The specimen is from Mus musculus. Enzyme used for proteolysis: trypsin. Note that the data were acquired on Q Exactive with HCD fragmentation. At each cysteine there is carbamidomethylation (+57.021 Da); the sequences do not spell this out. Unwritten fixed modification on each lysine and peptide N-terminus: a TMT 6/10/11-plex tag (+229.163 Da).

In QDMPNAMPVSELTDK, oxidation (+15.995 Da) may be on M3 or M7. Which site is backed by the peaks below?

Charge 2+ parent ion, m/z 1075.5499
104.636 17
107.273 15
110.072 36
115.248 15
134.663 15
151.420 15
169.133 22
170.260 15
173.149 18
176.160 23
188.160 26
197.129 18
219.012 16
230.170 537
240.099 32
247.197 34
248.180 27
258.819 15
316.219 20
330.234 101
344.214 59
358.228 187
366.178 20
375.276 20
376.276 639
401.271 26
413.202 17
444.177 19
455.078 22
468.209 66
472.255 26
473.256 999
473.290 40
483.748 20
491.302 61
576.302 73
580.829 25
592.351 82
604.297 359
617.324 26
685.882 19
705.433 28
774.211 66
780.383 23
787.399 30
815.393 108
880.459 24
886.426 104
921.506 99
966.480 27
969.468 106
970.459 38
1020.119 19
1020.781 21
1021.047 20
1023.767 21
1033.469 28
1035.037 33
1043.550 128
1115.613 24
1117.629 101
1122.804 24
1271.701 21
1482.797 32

So it is M7: QDMPNAM[Oxidation]PVSELTDK. For b3 at 604.297, b5 at 815.393 and b6 at 886.426, M7 gives a match and placement on M3 gives none.

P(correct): 0.99
Fragment assignments:
376.276  y1
491.302  y2
592.351  y3
705.433  y4
921.506  y6
1117.629  y8
358.228  b1
473.256  b2
604.297  b3
815.393  b5
886.426  b6
1033.469  b7
473.290  y2-H2O
1271.701  y10-CH4SO
1482.797  y12-CH4SO
969.468  b7-CH4SO
330.234  a1
576.302  a3
787.399  a5
1043.550  precursor-CH4SO 2+
169.133  internal PV-CO
197.129  internal PV
413.202  internal PVSE
230.170  cleaved tag